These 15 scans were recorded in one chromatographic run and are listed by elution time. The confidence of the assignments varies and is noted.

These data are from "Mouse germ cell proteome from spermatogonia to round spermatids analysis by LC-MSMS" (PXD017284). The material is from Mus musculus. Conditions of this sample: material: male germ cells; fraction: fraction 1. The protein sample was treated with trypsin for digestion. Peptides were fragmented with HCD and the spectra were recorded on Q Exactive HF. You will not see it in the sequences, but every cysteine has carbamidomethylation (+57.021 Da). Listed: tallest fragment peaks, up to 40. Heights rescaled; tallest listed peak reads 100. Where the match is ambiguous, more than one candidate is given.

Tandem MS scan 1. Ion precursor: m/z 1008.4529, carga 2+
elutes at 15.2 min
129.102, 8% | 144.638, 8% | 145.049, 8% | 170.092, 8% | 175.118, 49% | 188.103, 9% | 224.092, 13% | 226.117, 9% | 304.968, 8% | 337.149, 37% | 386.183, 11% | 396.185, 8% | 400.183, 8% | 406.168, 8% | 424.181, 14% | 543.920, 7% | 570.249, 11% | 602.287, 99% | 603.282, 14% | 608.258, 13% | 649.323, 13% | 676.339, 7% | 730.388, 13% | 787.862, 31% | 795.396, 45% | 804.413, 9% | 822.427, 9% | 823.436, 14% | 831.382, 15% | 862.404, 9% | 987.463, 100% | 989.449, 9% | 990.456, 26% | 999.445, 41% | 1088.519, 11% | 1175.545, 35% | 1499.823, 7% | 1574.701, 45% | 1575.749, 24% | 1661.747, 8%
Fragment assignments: y1 = 175.118; PQ internal = 226.117; b3-H2O = 337.149; PCK internal = 386.183; QSPS internal = 400.183; b4-H2O = 424.181; y5 = 602.287; y6 = 730.388; y14^2+ = 787.862; y15^2+ = 831.382; y8 = 987.463; prec-H2O^2+ = 999.445; y9 = 1088.519; y10 = 1175.545; y15 = 1661.747
Proposed peptide: EPQSPSSQSTPCKPTNDR, probability 90%
Mods: only the fixed ones
Intensity explained: 59%
Source protein: ATPase family gene 2 protein homolog A (Afg2a, Q3UMC0)
Residues: 241-258

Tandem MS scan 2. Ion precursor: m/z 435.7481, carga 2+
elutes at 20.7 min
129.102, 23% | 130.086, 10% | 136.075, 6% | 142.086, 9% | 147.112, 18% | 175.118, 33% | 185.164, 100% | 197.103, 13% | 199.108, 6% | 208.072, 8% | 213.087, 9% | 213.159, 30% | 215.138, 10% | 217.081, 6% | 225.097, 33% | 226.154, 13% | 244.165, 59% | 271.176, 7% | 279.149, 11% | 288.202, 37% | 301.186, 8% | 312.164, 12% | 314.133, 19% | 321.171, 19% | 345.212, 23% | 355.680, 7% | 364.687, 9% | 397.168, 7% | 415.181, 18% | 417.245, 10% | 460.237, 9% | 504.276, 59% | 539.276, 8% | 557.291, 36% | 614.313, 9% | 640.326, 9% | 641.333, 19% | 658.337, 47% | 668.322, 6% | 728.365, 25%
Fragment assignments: y1-H2O = 129.102; y1-NH3 = 130.086; y1 = 147.112; a2 = 185.164; TP internal = 199.108; PD internal = 213.087; b2 = 213.159; IT internal = 215.138; DT internal = 217.081; y2-H2O = 226.154; y2 = 244.165; y5^2+ = 279.149; TPD internal = 314.133; y3 = 345.212; TPDT internal = 415.181; y4 = 460.237; y5-H2O = 539.276; y5 = 557.291; y6-H2O = 640.326; y6 = 658.337
Proposed peptide: VITPDTPK, probability 99%
Mods: none
Intensity explained: 58%
Source protein: Zinc finger CW-type PWWP domain protein 1 (Zcwpw1, Q6IR42)
Residues: 151-158

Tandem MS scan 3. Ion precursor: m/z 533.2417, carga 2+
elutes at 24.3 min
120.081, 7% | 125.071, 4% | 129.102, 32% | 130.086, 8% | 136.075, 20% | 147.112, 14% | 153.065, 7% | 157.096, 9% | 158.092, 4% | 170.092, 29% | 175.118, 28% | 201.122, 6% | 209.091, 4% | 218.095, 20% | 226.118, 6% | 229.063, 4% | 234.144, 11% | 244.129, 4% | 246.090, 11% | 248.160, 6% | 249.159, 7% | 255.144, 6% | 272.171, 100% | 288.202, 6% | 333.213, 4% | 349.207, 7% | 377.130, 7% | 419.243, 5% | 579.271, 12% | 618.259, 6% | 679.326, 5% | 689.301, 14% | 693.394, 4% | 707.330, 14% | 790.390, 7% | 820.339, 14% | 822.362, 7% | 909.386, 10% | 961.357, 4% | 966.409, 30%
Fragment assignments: a2 = 129.102; b2 = 157.096; y1-NH3 = 158.092; y1 = 175.118; b3-H2O = 226.118; b3 = 244.129; y2 = 288.202; y3 = 419.243; y4 = 579.271; y5 = 707.330; y6 = 822.362; y7 = 909.386; y8 = 966.409
Proposed peptide: VGSDQCMLR, probability 99%
Mods: only the fixed ones
Intensity explained: 34%
Source protein: Coxsackievirus and adenovirus receptor homolog (Cxadr, P97792)
Residues: 218-226

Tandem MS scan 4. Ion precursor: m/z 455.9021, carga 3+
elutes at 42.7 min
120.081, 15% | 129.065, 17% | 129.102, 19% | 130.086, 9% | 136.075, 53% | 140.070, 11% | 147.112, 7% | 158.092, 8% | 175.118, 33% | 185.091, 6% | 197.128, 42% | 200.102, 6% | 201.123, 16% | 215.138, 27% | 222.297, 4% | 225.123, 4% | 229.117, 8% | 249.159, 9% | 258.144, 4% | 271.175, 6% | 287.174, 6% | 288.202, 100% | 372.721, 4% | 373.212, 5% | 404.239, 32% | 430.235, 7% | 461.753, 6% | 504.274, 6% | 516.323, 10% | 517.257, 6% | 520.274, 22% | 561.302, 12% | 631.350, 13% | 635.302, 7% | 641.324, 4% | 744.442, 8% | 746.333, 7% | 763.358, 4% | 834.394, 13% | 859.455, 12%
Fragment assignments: immonium Y = 136.075; y1-NH3 = 158.092; y1 = 175.118; y6^2+ = 372.721; y7^2+ = 430.235; y4 = 516.323; y5 = 631.350; y6 = 744.442; y7 = 859.455
Proposed peptide: ETYLDLDNKVR, probability 99%
Mods: none
Intensity explained: 25%
Source protein: Structural maintenance of chromosomes protein 6 (Smc6, Q924W5)
Residues: 906-916

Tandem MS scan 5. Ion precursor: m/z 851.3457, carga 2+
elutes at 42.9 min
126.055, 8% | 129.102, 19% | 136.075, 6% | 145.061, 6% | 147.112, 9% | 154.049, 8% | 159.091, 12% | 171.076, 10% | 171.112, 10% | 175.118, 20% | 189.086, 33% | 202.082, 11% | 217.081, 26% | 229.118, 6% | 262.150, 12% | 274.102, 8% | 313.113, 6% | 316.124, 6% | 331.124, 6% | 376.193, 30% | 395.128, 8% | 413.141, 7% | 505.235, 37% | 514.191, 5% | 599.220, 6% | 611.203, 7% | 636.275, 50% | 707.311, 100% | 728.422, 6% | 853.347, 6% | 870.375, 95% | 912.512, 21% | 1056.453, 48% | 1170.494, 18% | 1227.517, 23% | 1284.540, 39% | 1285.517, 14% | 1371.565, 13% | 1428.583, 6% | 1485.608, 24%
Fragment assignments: immonium Y = 136.075; GS internal = 145.061; immonium W = 159.091; y1 = 175.118; a2 = 189.086; NS internal = 202.082; b2 = 217.081; y2 = 262.150; b3 = 274.102; b4-H2O = 313.113; SGGN internal = 316.124; b4 = 331.124; y3 = 376.193; y4 = 505.235; b7-H2O = 514.191; y5 = 636.275; y6 = 707.311; y7-NH3 = 853.347; y7 = 870.375; y8 = 1056.453; y9 = 1170.494; y10 = 1227.517; y11 = 1284.540; y12 = 1371.565; y13 = 1428.583; y14 = 1485.608
Proposed peptide: SEGGSGGNWYAMENSR, probability 99%
Mods: none
Intensity explained: 82%
Source protein: Cation-independent mannose-6-phosphate receptor (Igf2r, Q07113)
Residues: 779-794

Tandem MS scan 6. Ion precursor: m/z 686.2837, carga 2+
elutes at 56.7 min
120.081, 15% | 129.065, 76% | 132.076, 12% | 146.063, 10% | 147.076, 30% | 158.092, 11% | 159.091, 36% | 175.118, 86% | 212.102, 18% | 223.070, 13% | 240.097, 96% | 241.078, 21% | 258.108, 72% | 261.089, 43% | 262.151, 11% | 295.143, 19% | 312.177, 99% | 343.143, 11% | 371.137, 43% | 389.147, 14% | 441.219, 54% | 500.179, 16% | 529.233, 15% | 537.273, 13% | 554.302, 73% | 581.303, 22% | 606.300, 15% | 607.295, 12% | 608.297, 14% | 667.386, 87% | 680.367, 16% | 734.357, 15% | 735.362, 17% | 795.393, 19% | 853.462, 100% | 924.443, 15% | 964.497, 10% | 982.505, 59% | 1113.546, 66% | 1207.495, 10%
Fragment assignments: immonium F = 120.081; a1 = 146.063; y1-NH3 = 158.092; y1 = 175.118; y5 = 581.303; y6 = 680.367; y7 = 795.393; y8 = 924.443
Proposed peptide: (ac)-MNCEDVTTGFR, probability 90%
Mods: acetylation on the N-terminus
Intensity explained: 14%
Source protein: Testis expressed 13B (Tex13b, Q99MW5)
Residues: 1-11
Another precursor seems to contribute: EQMEWLIEHR, 2+, precursor 685.83. Ions: b2 = 258.108; y2 = 312.177; b3 = 389.147; y3 = 441.219; y4 = 554.302; y5 = 667.386; y6 = 853.462; y7 = 982.505; y8 = 1113.546

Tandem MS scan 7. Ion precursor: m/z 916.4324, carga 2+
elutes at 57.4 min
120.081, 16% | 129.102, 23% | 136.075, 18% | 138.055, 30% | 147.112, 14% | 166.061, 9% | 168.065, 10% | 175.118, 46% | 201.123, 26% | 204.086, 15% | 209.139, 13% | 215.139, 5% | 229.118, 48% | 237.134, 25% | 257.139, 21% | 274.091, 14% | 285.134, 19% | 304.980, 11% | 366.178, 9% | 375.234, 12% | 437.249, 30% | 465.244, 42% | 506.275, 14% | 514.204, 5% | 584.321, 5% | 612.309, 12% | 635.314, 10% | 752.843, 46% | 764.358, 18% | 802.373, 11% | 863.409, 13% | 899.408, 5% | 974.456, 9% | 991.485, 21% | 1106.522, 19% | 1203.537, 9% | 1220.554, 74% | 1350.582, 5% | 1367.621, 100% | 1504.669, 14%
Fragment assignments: immonium F = 120.081; y1 = 175.118; a2 = 201.123; VH-CO internal = 209.139; b2 = 229.118; VH internal = 237.134; HF-CO internal = 257.139; HF internal = 285.134; EVH internal = 366.178; y3 = 375.234; a4 = 437.249; b4 = 465.244; y4 = 506.275; HFND internal = 514.204; a5 = 584.321; b5 = 612.309; y5 = 635.314; y12^2+ = 752.843; y6 = 764.358; y13^2+ = 802.373; y8-NH3 = 974.456; y8 = 991.485; y10-NH3 = 1203.537; y10 = 1220.554; y11 = 1367.621; y12 = 1504.669
Proposed peptide: VEVHFNDQVEEMSIR, probability 99%
Mods: none
Intensity explained: 77%
Source protein: Tubulin-specific chaperone cofactor E-like protein (Tbcel, Q8C5W3)
Residues: 346-360

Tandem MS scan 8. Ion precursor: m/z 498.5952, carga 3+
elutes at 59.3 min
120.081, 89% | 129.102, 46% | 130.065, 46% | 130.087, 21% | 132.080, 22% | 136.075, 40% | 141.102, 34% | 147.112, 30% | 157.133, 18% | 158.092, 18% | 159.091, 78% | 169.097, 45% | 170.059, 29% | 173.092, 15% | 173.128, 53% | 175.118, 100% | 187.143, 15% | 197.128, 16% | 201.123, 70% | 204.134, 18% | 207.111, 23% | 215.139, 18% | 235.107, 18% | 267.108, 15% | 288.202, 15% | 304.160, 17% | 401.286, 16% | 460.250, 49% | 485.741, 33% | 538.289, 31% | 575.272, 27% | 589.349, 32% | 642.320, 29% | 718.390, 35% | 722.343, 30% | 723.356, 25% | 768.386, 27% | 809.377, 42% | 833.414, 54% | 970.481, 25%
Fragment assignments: y1-NH3 = 158.092; y1 = 175.118; y2 = 288.202; y3 = 401.286; y8^2+ = 485.741; y5 = 589.349; y11^2+ = 642.320; y6 = 718.390; y7 = 833.414; y8 = 970.481
Proposed peptide: LPALEHDEGMLLR, probability 99%
Mods: none
Intensity explained: 26%
Source protein: Dedicator of cytokinesis protein 3 (Dock3, Q8CIQ7)
Residues: 1979-1991

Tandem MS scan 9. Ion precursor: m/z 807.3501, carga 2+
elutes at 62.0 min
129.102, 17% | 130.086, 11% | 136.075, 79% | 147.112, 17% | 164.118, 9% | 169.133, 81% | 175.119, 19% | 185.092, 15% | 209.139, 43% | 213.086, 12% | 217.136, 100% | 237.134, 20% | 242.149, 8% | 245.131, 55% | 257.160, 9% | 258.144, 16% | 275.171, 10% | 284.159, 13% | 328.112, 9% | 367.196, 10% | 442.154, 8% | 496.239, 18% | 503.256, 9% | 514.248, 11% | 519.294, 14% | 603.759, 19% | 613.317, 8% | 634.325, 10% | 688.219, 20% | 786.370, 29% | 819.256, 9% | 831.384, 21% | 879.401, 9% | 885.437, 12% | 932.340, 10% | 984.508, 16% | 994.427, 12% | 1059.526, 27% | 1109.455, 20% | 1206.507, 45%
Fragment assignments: y1-H2O = 129.102; y1-NH3 = 130.086; immonium Y = 136.075; y1 = 147.112; PD-CO internal = 185.092; PD internal = 213.086; a2 = 217.136; LQ internal = 242.149; b2 = 245.131; y2-H2O = 257.160; y2-NH3 = 258.144; y2 = 275.171; PDD internal = 328.112; PDDN internal = 442.154; y4 = 519.294; y10^2+ = 603.759; y5 = 634.325; PDDNMD internal = 688.219; y7 = 879.401; y8 = 994.427; y9 = 1109.455; y10 = 1206.507
Proposed peptide: LMYPDDNMDMLQK, probability 99%
Mods: none
Intensity explained: 59%
Source protein: Ankyrin repeat and LEM domain-containing protein 2 (Ankle2, Q6P1H6)
Residues: 390-402

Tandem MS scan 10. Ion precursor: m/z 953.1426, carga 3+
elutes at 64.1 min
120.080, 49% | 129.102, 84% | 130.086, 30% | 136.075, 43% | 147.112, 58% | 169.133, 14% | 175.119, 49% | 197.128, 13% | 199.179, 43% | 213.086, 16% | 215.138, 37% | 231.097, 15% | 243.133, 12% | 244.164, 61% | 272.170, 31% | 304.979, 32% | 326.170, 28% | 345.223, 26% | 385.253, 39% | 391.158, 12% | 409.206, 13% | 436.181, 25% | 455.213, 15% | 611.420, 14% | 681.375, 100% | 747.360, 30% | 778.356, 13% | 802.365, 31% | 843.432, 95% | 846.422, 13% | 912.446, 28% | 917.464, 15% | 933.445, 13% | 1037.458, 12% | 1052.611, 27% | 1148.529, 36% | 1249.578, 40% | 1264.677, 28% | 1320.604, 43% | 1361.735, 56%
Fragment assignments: y1 = 175.119; y5 = 611.420; y12^2+ = 681.375; b11 = 1037.458; y9 = 1052.611; y11 = 1264.677; y12 = 1361.735
Proposed peptide: GPSAQPEPDTGVTASTPPDSPQEPLLLR, probability 60%
Another precursor seems to contribute: EITELATCAAVSEADIGR, 2+, precursor 953.46. Ions: b2 = 243.133; y3 = 345.223; y7 = 747.360; y9 = 917.464; y11 = 1148.529; y12 = 1249.578

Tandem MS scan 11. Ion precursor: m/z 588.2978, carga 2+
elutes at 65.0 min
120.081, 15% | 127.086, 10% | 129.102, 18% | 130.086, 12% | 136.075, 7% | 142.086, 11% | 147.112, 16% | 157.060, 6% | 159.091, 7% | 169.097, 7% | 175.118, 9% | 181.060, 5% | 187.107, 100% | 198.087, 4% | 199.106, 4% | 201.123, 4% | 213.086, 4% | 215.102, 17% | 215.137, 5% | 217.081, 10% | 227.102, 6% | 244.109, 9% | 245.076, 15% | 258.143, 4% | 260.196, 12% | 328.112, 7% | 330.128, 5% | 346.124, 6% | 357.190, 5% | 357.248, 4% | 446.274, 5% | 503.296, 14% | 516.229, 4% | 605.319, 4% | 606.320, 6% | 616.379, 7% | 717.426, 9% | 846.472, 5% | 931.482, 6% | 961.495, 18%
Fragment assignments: y1-H2O = 129.102; y1-NH3 = 130.086; y1 = 147.112; immonium W = 159.091; a2 = 187.107; b2 = 215.102; TI internal = 215.137; DE-CO internal = 217.081; GW internal = 244.109; DE internal = 245.076; y2 = 260.196; DET-H2O internal = 328.112; b3 = 330.128; DET internal = 346.124; IGW internal = 357.190; y3 = 446.274; y4 = 503.296; y5 = 616.379; y6 = 717.426; y7 = 846.472; y8 = 961.495
Proposed peptide: DVDETIGWIK, probability 99%
Mods: none
Intensity explained: 72%
Source protein: Spectrin alpha chain, non-erythrocytic 1 (Sptan1, P16546)
Residues: 263-272

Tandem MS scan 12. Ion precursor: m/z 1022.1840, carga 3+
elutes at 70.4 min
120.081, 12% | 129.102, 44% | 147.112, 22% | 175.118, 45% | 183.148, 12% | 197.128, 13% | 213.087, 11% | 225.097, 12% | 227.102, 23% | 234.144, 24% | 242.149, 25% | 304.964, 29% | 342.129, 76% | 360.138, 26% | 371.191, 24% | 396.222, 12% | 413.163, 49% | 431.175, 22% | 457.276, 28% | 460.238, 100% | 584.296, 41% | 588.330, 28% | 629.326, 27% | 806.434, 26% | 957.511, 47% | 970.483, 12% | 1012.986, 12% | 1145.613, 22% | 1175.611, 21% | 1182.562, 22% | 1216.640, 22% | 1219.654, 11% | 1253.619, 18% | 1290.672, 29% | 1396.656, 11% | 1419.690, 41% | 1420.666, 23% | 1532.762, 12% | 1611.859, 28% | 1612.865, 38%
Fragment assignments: immonium F = 120.081; y1-H2O = 129.102; y1 = 147.112; y2 = 234.144; LQE internal = 371.191; y4 = 460.238; y5 = 588.330; b20^2+ = 1182.562; y10 = 1219.654; y11 = 1290.672; b12 = 1396.656
Proposed peptide: DRKPLQEDDVAEIQHAEEFLIKPESK, probability 90%
Mods: none
Intensity explained: 30%
Source protein: H/ACA ribonucleoprotein complex subunit DKC1 (Dkc1, Q9ESX5)
Residues: 18-43

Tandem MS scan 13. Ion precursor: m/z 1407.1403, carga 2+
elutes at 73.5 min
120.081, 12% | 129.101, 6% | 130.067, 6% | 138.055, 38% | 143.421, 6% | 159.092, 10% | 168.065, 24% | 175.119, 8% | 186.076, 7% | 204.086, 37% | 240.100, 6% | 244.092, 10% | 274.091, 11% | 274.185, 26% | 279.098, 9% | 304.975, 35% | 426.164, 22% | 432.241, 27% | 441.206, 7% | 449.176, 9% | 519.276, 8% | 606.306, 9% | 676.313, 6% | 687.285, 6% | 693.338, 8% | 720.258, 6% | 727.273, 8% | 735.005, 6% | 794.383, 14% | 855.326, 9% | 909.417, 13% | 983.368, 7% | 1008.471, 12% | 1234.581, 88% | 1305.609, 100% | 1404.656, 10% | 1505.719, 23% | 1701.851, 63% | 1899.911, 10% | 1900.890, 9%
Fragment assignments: immonium F = 120.081; y1-H2O = 129.101; immonium W = 159.092; DQ internal = 244.092; b2 = 279.098; b3 = 426.164; y4 = 432.241; y5 = 519.276; y6 = 606.306; y7-NH3 = 676.313; y7 = 693.338; b5 = 727.273; y8 = 794.383; b6 = 855.326; y9 = 909.417; b7 = 983.368; y10 = 1008.471; y12 = 1234.581; y13 = 1305.609; y14 = 1404.656; y15 = 1505.719; y17 = 1701.851
Proposed peptide: YDFWDQQEPVTVAPEVDTSSSPTSK, probability 99%
Mods: none
Intensity explained: 65%
Source protein: Kinesin family member 13B (Kif13b, A0A286YCV9)
Residues: 892-916

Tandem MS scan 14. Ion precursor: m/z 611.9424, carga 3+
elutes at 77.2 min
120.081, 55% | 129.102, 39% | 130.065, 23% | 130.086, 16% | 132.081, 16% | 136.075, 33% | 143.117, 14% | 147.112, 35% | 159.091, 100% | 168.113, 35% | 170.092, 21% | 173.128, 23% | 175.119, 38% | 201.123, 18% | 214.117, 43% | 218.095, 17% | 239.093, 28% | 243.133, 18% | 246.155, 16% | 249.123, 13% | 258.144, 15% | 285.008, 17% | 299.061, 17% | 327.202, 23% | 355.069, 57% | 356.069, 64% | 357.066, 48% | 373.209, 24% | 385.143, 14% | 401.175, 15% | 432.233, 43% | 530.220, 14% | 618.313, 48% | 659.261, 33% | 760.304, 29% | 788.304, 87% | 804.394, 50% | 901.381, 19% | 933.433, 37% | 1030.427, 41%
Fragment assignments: immonium W = 159.091; y1 = 175.119; EI internal = 243.133; y2 = 246.155; b3 = 401.175; y3 = 432.233; b4 = 530.220; y4 = 618.313; b5 = 659.261; a6 = 760.304; b6 = 788.304; y5 = 804.394; b7 = 901.381; y6 = 933.433; b8 = 1030.427
Proposed peptide: REDEEEIEWWWAR, probability 99%
Mods: none
Intensity explained: 45%

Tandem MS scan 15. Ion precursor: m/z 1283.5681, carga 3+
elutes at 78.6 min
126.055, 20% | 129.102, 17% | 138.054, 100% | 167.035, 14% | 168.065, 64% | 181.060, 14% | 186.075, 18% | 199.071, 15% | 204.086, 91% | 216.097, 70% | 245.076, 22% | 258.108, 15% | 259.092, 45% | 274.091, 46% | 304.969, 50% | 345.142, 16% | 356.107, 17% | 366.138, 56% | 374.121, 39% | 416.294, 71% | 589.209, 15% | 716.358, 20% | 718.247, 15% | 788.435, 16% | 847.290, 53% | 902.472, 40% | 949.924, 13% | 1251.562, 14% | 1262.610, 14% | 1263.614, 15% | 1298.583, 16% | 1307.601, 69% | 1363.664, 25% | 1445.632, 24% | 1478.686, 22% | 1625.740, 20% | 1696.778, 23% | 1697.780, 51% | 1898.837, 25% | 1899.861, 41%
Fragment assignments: y1-H2O = 129.102; b2-NH3 = 199.071; b2 = 216.097; ED internal = 245.076; QE internal = 258.108; EE internal = 259.092; b3 = 345.142; y3 = 416.294; b5 = 589.209; b6 = 718.247; y6 = 788.435; b7 = 847.290; y7 = 902.472; y16^2+ = 949.924; y10 = 1262.610; y10 isotope = 1263.614; y23-H2O^2+ = 1298.583; y23^2+ = 1307.601; y11 = 1363.664; y12 = 1478.686; y13 = 1625.740; y14 = 1696.778; y16 = 1898.837
Proposed peptide: SQEDEEEISTSPGVSEFVSDAFDTCSLNQEDLRK, probability 90%
Mods: only the fixed ones
Intensity explained: 49%
Source protein: Synapse-associated protein 1 (Syap1, Q9D5V6)
Residues: 273-306